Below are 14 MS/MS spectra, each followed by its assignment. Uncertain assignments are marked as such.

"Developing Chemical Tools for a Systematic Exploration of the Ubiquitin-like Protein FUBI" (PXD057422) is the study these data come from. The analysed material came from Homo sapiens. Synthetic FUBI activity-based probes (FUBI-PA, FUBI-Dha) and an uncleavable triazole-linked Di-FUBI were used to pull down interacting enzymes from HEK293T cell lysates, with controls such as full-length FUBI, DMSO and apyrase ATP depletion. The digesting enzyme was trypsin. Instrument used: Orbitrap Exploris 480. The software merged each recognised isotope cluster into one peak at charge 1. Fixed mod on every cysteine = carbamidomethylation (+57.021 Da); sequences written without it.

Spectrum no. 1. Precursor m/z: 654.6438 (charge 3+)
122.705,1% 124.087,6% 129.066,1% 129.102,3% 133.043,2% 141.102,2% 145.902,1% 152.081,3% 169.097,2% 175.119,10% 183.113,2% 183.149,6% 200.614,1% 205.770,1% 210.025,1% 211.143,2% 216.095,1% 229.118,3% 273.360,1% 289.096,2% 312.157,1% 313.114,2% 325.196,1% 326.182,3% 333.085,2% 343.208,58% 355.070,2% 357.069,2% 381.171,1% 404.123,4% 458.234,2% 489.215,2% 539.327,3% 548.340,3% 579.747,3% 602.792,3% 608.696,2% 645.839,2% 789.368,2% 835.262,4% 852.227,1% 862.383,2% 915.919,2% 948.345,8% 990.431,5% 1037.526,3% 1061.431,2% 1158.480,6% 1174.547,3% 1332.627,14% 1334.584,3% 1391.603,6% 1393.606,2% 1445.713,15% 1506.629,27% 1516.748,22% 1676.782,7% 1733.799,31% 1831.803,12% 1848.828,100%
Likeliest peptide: IN(+0.98)GCAIQCRVTTEDPAR
Confidence: probable, 90%
Protein match: Pyruvate carboxylase, mitochondrial (PC, P11498) | Order not fixed by the main ion series: C8-V10, T11-E13, P15-A16
Fragment ions:
- y1 +R, 175.119
- y3 +PA, 343.208
- y4 +D, 458.234
- y7 +TTE, 789.368
- y10^2+ +CRV, 602.792
- y11 +Q, 1332.627
- y12 +I, 1445.713
- y13 +A, 1516.748
- y14 +C, 1676.782
- y15 +G, 1733.799
- y16 +N(+0.98), 1848.828
- b2 +IN(+0.98), 229.118
- y3-H2O, 325.196
- y3-NH3, 326.182
- y16-NH3, 1831.803
- y16-H2O^2+, 915.919
- int PA-CO, 141.102
- int PA, 169.097
- int QC, 289.096
- int N(+0.98)GC, 333.085
- int N(+0.98)GCA, 404.123
- imm(C(cam)), 133.043

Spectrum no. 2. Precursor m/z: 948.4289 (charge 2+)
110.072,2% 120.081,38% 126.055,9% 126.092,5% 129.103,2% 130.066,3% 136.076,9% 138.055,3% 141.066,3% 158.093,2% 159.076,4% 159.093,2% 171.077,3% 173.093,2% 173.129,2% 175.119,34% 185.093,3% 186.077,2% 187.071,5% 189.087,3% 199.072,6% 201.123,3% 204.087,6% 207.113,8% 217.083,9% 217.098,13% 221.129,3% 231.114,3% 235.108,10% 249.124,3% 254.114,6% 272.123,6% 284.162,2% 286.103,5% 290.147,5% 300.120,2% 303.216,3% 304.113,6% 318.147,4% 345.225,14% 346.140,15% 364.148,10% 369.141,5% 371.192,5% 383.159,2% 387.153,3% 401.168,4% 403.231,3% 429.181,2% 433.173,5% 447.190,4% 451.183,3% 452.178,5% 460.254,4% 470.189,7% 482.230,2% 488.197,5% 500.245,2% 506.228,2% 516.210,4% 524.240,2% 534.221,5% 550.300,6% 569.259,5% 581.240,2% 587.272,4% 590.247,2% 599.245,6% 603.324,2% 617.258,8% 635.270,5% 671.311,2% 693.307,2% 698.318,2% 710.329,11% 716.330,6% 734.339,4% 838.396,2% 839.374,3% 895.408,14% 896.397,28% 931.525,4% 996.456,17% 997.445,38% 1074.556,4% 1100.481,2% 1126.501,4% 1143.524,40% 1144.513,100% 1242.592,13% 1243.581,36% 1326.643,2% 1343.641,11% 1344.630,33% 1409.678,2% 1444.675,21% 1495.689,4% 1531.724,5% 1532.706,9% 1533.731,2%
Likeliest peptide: FSESTTVFTGQ(+0.98)CFIDR
Confidence: likely, 80%
Alternative assignments: FSESTTVFTGQCFIDR via the M+1 peak (unlikely, 15%)
Deamidation and a 13C precursor both add about 1 Da.
Protein match: Avidin (AVD, P02701)
Fragment ions for the first candidate:
- y1 +R, 175.119
- y2 +D, 290.147
- y3 +I, 403.231
- y4 +F, 550.300
- y5 +C, 710.329
- y6 +Q(+0.98), 839.374
- y7 +G, 896.397
- y8 +T, 997.445
- y9 +F, 1144.513
- y10 +V, 1243.581
- y11 +T, 1344.630
- y13 +ST, 1532.706
- b2 +FS, 235.108
- b3 +E, 364.148
- b4 +S, 451.183
- y1-NH3, 158.093
- y5-NH3, 693.307
- y9-H2O, 1126.501
- b2-H2O, 217.098
- b3-H2O, 346.140
- b4-H2O, 433.173
- b5-H2O, 534.221
- b6-H2O, 635.270
- b7-H2O, 734.339
- a2, 207.113
- int TG-H2O, 141.066
- int TG, 159.076
- int ST-H2O, 171.077
- int TV-CO, 173.129
- int GQ(+0.98), 187.071
- int ST, 189.087
- int SE-H2O, 199.072
- int TV, 201.123
- int SE, 217.083
- int FT-CO, 221.129
- int FT-H2O, 231.114
- int FT, 249.124
- int SES-H2O, 286.103
- int SES, 304.113
- imm(F), 120.081

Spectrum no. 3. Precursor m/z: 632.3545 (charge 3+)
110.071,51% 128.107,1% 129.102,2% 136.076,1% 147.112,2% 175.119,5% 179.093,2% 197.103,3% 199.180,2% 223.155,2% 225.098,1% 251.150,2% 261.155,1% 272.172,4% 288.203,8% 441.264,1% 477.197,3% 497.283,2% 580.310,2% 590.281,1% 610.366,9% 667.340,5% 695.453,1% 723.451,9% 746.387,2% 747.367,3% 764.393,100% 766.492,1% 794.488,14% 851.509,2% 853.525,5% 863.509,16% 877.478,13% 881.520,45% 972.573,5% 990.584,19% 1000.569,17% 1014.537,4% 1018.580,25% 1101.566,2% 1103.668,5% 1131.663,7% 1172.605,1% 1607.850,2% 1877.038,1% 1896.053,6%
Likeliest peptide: (+42.01)-ARQVLIASHLPSYELR
Confidence: probable, 85%
Protein match: Acetyl-CoA carboxylase 1 (ACACA, Q13085) | Order not fixed by the main ion series: A1-V4, Y13-E14
Fragment ions:
- y1 +R, 175.119
- y2 +L, 288.203
- y4 +YE, 580.310
- y5 +S, 667.340
- y6 +P, 764.393
- y7 +L, 877.478
- y8 +H, 1014.537
- y9 +S, 1101.566
- y10 +A, 1172.605
- b4, 497.283
- b5 +L, 610.366
- b6 +I, 723.451
- b7 +A, 794.488
- b8 +S, 881.520
- b8^2+, 441.264
- b9 +H, 1018.580
- b10 +L, 1131.663
- b14, 1607.850
- y6-H2O, 746.387
- y6-NH3, 747.367
- b8-H2O, 863.509
- b9-H2O, 1000.569
- a6, 695.453
- a7, 766.492
- a8, 853.525
- a9, 990.584
- a10, 1103.668
- int SH-CO, 197.103
- int HL-CO, 223.155
- int SH, 225.098
- int HL, 251.150
- int PSYE, 477.197
- int PSYEL, 590.281
- imm(H), 110.071
- imm(Y), 136.076

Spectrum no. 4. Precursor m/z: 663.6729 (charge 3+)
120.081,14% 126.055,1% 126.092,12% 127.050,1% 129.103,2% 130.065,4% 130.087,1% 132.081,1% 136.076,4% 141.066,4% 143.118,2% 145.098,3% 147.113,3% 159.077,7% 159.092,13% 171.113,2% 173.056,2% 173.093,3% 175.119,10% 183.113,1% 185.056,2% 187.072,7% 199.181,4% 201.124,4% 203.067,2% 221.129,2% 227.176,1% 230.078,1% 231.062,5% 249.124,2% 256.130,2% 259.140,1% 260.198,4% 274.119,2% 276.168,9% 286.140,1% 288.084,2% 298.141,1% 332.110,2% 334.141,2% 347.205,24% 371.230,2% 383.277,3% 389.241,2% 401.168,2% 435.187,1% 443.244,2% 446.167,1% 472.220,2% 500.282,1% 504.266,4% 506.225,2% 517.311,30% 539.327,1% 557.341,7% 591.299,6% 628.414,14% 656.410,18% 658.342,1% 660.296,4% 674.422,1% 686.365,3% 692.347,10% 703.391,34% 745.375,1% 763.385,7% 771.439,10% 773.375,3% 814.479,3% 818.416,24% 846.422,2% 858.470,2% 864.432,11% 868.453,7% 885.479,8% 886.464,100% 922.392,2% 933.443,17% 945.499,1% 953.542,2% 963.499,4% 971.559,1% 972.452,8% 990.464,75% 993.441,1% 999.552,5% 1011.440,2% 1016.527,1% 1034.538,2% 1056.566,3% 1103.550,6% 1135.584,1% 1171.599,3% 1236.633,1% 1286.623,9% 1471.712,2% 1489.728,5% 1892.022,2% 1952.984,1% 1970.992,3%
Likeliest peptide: no peptide assigned

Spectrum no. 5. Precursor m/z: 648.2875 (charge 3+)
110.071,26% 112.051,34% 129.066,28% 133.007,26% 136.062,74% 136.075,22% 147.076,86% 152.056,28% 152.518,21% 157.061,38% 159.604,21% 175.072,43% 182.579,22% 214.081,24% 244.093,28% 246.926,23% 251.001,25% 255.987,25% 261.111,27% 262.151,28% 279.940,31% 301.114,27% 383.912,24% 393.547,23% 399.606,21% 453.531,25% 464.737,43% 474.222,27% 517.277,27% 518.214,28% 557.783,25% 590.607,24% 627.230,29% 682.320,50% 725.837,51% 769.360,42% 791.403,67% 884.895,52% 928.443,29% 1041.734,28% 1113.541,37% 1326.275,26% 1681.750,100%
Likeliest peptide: SSSGSSSSYGQHGSGSRQSL
Confidence: probable, 90%
Protein match: Hornerin (HRNR, Q86YZ3) | Peptide ends: one end was not made by the enzyme | Order not fixed by the main ion series: G4-S5, S8-Y9, G10-Q11, G13-L20
Fragment ions:
- y8, 791.403
- y9^2+ +H, 464.737
- y11 +GQ, 1113.541
- y13^2+ +SY, 682.320
- y14^2+ +S, 725.837
- y15^2+ +S, 769.360
- y17 +GS, 1681.750
- y18^2+ +S, 884.895
- b2 +SS, 175.072
- b2-H2O, 157.061
- b3-H2O, 244.093
- b4-H2O, 301.114
- a2, 147.076
- imm(H), 110.071
- imm(Y), 136.075

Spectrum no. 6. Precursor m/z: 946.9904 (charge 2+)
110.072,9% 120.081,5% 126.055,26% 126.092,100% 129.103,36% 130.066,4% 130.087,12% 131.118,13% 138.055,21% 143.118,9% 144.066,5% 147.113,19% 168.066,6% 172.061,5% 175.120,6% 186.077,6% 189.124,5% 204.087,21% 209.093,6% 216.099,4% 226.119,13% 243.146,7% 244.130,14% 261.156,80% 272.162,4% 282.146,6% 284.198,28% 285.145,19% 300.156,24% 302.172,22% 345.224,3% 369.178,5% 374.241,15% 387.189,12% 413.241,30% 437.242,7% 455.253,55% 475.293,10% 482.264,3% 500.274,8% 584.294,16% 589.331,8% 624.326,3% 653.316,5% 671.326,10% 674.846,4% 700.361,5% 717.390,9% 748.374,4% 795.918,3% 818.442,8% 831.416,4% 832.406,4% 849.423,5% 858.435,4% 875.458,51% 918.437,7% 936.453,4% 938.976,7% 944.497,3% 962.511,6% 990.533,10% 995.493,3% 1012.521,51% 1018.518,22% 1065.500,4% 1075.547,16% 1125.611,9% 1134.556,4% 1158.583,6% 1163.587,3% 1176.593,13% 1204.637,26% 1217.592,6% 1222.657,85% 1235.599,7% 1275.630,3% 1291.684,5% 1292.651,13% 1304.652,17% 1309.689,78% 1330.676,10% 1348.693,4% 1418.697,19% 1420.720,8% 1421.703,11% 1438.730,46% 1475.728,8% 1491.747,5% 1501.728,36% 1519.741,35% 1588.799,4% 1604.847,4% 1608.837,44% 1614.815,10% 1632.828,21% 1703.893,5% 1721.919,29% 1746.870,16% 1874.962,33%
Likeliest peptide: no reliable match

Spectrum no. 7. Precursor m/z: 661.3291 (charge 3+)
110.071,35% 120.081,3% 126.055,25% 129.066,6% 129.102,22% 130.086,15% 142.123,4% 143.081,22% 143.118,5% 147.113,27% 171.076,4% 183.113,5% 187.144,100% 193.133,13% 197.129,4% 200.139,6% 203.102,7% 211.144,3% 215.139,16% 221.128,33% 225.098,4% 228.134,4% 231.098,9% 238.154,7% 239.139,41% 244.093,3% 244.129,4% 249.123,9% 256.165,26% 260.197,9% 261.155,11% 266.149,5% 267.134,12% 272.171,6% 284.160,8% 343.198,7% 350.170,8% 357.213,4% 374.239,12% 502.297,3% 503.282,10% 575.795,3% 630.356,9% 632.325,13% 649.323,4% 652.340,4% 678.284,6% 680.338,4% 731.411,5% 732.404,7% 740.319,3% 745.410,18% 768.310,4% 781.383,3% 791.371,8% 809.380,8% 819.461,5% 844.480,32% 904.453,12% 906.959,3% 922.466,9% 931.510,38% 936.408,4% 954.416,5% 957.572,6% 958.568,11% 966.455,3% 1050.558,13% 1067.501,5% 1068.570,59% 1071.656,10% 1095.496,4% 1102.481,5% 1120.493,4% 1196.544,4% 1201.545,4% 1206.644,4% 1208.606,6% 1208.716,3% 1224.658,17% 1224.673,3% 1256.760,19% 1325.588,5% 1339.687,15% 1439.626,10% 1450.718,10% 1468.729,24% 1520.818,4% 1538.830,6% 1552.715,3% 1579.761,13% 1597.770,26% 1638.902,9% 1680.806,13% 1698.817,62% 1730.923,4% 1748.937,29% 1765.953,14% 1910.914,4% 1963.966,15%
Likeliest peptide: (+42.01)-QLTEEDGVHSVIEENIK
Confidence: probable, 85%
Protein match: Acetyl-CoA carboxylase 1 (ACACA, Q13085) | Order not fixed by the main ion series: G7-V8
Fragment ions:
- y1 +K, 147.113
- y2 +I, 260.197
- y3 +N, 374.239
- y4 +E, 503.282
- y5 +E, 632.325
- y6 +I, 745.410
- y7 +V, 844.480
- y8 +S, 931.510
- y9 +H, 1068.570
- y11 +GV, 1224.658
- y12 +D, 1339.687
- y13 +E, 1468.729
- y14 +E, 1597.770
- y15 +T, 1698.817
- b1 +(+42.01)-Q, 171.076
- b2 +L, 284.160
- y1-H2O, 129.102
- y1-NH3, 130.086
- y9-H2O, 1050.558
- y11-H2O, 1206.644
- y13-H2O, 1450.718
- y14-H2O, 1579.761
- y15-H2O, 1680.806
- b2-H2O, 266.149
- b2-NH3, 267.134
- b10-H2O, 1120.493
- a1, 143.081
- a2, 256.165
- a3, 357.213
- int LT-CO, 187.144
- int LT-H2O, 197.129
- int NI-CO, 200.139
- int TE-CO, 203.102
- int LT, 215.139
- int HS, 225.098
- int NI, 228.134
- int TE, 231.098
- int EN, 244.093
- imm(H), 110.071

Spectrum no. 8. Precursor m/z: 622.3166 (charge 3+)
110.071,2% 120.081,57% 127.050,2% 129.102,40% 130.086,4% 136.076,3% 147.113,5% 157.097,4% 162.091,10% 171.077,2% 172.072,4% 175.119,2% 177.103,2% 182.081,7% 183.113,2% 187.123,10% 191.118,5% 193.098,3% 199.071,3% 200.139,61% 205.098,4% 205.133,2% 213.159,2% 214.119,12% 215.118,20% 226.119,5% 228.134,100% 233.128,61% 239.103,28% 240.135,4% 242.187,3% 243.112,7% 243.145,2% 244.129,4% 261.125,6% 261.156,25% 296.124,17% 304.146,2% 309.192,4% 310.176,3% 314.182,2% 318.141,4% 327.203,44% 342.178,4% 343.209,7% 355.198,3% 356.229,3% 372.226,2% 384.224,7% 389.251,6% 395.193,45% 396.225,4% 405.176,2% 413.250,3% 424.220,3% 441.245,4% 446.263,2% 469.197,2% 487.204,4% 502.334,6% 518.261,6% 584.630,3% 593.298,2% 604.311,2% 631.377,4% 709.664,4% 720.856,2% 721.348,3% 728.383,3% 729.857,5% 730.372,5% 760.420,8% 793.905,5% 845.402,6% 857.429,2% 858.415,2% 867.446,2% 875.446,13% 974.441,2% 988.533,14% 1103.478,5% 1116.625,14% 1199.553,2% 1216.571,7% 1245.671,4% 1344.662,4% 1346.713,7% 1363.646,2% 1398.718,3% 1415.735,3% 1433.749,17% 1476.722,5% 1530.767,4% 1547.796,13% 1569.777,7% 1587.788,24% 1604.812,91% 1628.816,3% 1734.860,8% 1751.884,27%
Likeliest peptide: (+42.01)-AFGNSTEKLDEELKNK
Confidence: probable, 85%
Protein match: Ubiquitin carboxyl-terminal hydrolase 16 (USP16, Q9Y5T5) | Order not fixed by the main ion series: none
Fragment ions:
- y1 +K, 147.113
- y2 +N, 261.156
- y3 +K, 389.251
- y4 +L, 502.334
- y5 +E, 631.377
- y6 +E, 760.420
- y7 +D, 875.446
- y8 +L, 988.533
- y9 +K, 1116.625
- y10 +E, 1245.671
- y11 +T, 1346.713
- y12 +S, 1433.749
- y13 +N, 1547.796
- y15 +FG, 1751.884
- y15^3+, 584.630
- b2 +(+42.01)-AF, 261.125
- b3 +G, 318.141
- y1-H2O, 129.102
- y1-NH3, 130.086
- y2-H2O, 243.145
- y2-NH3, 244.129
- y3-NH3, 372.226
- y7-H2O, 857.429
- y7-NH3, 858.415
- y12-H2O, 1415.735
- y13-NH3, 1530.767
- y14-NH3, 1587.788
- y14-H2O^2+, 793.905
- y15-NH3, 1734.860
- y15-H2O^2+, 867.446
- b2-H2O, 243.112
- a2, 233.128
- int GN, 172.072
- int FG-CO, 177.103
- int FG, 205.098
- int KL, 242.187
- int LKN, 356.229
- int LDEE, 487.204
- imm(F), 120.081

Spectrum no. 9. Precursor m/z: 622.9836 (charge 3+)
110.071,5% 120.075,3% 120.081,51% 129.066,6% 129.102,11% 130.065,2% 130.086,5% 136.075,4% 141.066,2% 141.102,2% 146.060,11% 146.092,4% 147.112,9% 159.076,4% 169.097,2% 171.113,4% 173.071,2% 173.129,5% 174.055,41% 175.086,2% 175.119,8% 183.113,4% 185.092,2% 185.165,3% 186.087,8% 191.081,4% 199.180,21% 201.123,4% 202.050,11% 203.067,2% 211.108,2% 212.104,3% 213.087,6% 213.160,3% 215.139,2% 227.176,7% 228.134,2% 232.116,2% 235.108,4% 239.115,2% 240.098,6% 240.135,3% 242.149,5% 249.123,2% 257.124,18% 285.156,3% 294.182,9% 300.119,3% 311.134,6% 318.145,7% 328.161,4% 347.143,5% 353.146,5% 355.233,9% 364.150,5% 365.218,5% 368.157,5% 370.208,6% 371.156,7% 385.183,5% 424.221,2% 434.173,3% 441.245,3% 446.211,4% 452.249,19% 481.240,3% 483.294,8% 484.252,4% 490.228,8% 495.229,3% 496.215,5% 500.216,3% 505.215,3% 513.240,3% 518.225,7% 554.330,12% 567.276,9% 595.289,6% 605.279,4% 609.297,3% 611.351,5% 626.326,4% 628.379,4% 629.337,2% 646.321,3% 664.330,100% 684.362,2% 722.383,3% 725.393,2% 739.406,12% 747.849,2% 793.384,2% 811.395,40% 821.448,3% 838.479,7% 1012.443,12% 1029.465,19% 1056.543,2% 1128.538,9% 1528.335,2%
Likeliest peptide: IIQQAGQVW(+31.99)FPDSAFK
Confidence: probable, 90%
Protein match: Acetyl-CoA carboxylase 1 (ACACA, Q13085) | Order not fixed by the main ion series: none
Fragment ions:
- y1 +K, 147.112
- y2 +F, 294.182
- y3 +A, 365.218
- y3^2+, 183.113
- y4 +S, 452.249
- y5 +D, 567.276
- y6 +P, 664.330
- y7 +F, 811.395
- y8 +W(+31.99), 1029.465
- y9 +V, 1128.538
- b2 +II, 227.176
- b3 +Q, 355.233
- b4 +Q, 483.294
- b5 +A, 554.330
- b6 +G, 611.351
- b7 +Q, 739.406
- b8 +V, 838.479
- b9 +W(+31.99), 1056.543
- y1-H2O, 129.102
- y1-NH3, 130.086
- y6-H2O, 646.321
- y7-H2O, 793.384
- y8-NH3, 1012.443
- y13-H2O^2+, 747.849
- b7-NH3, 722.383
- b8-NH3, 821.448
- a2, 199.180
- int AG, 129.066
- int SA-H2O, 141.066
- int SA, 159.076
- int PD-CO, 185.092
- int GQ, 186.087
- int DS, 203.067
- int PD, 213.087
- int QV, 228.134
- int IQ, 242.149
- int QQ, 257.124
- int GQV, 285.156
- int PDS, 300.119
- int VW(+31.99), 318.145
- int QQA, 328.161
- int IQQ, 370.208
- int PDSA, 371.156
- int QQAG, 385.183
- int IQQA, 441.245
- int PDSAF, 518.225
- imm(F), 120.081

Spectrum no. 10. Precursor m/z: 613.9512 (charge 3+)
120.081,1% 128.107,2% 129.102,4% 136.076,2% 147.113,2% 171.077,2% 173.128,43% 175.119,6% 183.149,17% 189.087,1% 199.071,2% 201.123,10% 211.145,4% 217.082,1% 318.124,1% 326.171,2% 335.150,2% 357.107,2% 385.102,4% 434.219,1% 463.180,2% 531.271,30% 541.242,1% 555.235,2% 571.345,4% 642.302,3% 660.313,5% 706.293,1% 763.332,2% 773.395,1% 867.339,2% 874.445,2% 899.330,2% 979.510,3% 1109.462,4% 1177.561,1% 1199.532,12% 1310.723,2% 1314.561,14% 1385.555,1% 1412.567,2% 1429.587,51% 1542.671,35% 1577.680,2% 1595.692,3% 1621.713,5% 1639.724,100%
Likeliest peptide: TVPIDDSSETLEPVCR and a sodium ion in place of a proton (+21.982 Da), position not fixed by the fragments
Confidence: probable, 90%
Protein match: Ubiquitin carboxyl-terminal hydrolase 16 (USP16, Q9Y5T5)
Fragment ions:
- y1 +R, 175.119
- y2 +C, 335.150
- y3 +V, 434.219
- y4 +P, 531.271
- y5 +E, 660.313
- y6 +L, 773.395
- y7 +T, 874.445
- y10 +SSE(+21.98), 1199.532
- y11 +D, 1314.561
- y12 +D, 1429.587
- y13 +I, 1542.671
- y14 +P, 1639.724
- b2 +TV, 201.123
- y2-NH3, 318.124
- y5-H2O, 642.302
- y12-NH3, 1412.567
- y12-H2O^2+, 706.293
- y13-NH3^2+, 763.332
- y14-H2O, 1621.713
- a2, 173.128
- int PI-CO, 183.149
- int PI, 211.145
- int PID, 326.171

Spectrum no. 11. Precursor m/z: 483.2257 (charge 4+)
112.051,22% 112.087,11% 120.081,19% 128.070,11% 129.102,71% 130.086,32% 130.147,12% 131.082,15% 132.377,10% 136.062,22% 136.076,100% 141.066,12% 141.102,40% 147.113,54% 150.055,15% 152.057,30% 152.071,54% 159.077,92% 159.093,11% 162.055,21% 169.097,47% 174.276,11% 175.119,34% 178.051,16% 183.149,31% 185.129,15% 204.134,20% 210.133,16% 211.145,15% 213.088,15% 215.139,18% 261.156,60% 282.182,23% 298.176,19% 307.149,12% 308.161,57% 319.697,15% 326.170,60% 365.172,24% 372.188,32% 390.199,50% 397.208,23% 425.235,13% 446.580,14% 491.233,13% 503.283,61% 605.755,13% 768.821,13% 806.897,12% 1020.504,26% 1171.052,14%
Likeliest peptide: FLEDDPSDPTYTSSLGGK via the M+1 peak
Confidence: likely, 70%
Fragment ions:
- y1 +K, 147.113
- y2 +G, 204.134
- y3^2+ +G, 131.082
- b2 +FL, 261.156
- b3 +E, 390.199
- y1-H2O, 129.102
- y1-NH3, 130.086
- b3-H2O, 372.188
- imm(F), 120.081
- imm(Y), 136.076

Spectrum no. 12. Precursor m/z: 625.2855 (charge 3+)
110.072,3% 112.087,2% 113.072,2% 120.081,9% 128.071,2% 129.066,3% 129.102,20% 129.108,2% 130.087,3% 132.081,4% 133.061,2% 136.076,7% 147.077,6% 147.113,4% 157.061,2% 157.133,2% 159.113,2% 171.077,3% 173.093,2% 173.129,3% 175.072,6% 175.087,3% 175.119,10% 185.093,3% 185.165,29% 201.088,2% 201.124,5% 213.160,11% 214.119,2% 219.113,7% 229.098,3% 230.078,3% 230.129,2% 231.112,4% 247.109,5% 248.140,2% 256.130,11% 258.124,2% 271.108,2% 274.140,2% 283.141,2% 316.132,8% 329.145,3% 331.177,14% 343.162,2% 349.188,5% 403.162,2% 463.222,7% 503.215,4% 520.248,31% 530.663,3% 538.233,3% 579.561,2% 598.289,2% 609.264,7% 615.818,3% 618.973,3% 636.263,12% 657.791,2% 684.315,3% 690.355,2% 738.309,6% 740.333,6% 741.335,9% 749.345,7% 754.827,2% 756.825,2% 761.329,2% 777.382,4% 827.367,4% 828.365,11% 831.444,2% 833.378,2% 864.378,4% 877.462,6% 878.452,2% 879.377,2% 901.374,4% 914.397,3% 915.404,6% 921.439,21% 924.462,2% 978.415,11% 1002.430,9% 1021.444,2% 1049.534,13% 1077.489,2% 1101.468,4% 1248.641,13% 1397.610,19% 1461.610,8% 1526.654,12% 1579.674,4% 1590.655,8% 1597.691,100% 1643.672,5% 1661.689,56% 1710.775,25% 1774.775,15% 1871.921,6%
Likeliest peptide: VLAEM(+15.99)REQYEAM(+31.99)AER
Confidence: probable, 90%
Protein match: Keratin, type I cytoskeletal 13 (KRT13, P13646) | Order not fixed by the main ion series: R6-Q8, M12-E14
Fragment ions:
- y1 +R, 175.119
- y4 +M(+31.99)AE, 538.233
- y5 +A, 609.264
- y6 +E, 738.309
- y7 +Y, 901.374
- y10^2+ +REQ, 657.791
- y11 +M(+15.99), 1461.610
- y12 +E, 1590.655
- y13 +A, 1661.689
- y14 +L, 1774.775
- b2 +VL, 213.160
- y11-CH4SO, 1397.610
- y12-CH4SO, 1526.654
- y13-CH4SO, 1597.691
- y13-H2O, 1643.672
- y14-CH4SO, 1710.775
- y14-NH3^2+, 879.377
- a2, 185.165
- imm(R-NH3), 112.087
- imm(Y), 136.076

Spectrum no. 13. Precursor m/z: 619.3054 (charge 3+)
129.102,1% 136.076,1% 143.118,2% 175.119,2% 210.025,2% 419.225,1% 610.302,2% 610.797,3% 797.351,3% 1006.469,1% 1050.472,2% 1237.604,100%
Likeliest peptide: no confident match

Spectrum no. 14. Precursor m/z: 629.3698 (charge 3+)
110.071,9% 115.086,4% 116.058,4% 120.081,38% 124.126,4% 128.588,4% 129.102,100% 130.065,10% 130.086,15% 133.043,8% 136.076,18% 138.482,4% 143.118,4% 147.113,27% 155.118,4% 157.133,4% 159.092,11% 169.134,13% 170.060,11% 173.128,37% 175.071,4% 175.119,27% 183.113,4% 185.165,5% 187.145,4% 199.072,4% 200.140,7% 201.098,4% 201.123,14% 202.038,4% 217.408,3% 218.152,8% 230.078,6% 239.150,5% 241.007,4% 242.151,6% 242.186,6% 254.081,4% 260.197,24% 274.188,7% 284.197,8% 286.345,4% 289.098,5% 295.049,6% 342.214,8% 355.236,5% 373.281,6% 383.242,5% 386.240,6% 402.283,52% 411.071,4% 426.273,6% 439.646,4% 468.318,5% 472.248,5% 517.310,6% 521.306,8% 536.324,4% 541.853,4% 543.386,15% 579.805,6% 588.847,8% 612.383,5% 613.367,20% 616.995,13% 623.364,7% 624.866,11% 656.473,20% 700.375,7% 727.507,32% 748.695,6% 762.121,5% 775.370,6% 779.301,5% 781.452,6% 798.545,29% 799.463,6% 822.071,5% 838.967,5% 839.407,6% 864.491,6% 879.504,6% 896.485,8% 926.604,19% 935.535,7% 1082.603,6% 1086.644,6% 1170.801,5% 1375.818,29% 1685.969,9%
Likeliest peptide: KAAAKESLCQAALGLILK via the M+1 peak
Confidence: confident, 99%
Protein match: Methylcrotonoyl-CoA carboxylase subunit alpha, mitochondrial (MCCC1, Q96RQ3) | Order not fixed by the main ion series: K1-A2, K5-L8
Fragment ions:
- y1 +K, 147.113
- y2 +L, 260.197
- y3 +I, 373.281
- y3^2+, 187.145
- y5 +GL, 543.386
- y6 +L, 656.473
- y7 +A, 727.507
- y8 +A, 798.545
- y9 +Q, 926.604
- y10 +C, 1086.644
- y16, 1685.969
- b2 +KA, 200.140
- b4 +AA, 342.214
- b8, 799.463
- b11^2+ +CQA, 579.805
- b14^2+ +ALG, 700.375
- y1-H2O, 129.102
- y1-NH3, 130.086
- y2-H2O, 242.186
- b2-NH3, 183.113
- b8-H2O, 781.452
- p-NH3^3+, 623.364
- int ALG, 242.151
- int LGL, 284.197
- int ALGL, 355.236
- imm(C(cam)), 133.043